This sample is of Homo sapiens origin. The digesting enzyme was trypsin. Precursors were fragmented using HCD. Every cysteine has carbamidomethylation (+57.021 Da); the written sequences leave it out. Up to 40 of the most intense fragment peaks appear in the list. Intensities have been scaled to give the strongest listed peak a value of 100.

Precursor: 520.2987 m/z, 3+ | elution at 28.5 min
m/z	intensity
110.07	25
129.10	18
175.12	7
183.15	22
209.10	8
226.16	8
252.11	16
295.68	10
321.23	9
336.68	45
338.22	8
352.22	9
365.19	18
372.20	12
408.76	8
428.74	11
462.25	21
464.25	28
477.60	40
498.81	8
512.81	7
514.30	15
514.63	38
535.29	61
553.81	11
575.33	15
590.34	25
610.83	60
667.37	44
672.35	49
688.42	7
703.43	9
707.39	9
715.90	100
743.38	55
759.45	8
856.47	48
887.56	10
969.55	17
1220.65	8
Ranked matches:
#1 KPIGGHILAHASTTR (0.99)
Error: +0.2 ppm | Bonds covered: 11 of 14 | Species: Homo sapiens | Order taken from the database: S12-T14
Peak annotations: {"110.07": "immonium H", "175.12": "y1", "209.10": "int(AH)", "226.16": "b2", "252.11": "int(GGH)", "295.68": "b6^2", "321.23": "b3-18", "336.68": "y6^2", "352.22": "b7^2", "365.19": "int(IGGH)", "372.20": "y7^2", "408.76": "b8^2", "428.74": "y8^2", "462.25": "int(PIGGH)", "464.25": "y4", "477.60": "y14^3", "512.81": "b10^2", "514.30": "parent-18^3", "514.63": "parent-17^3", "535.29": "y5", "553.81": "y10^2", "575.33": "int(PIGGHI)", "590.34": "b6", "610.83": "y12^2", "667.37": "y13^2", "672.35": "y6", "703.43": "b7", "715.90": "y14^2", "743.38": "y7", "856.47": "y8", "887.56": "b9", "969.55": "y9", "1220.65": "y12"}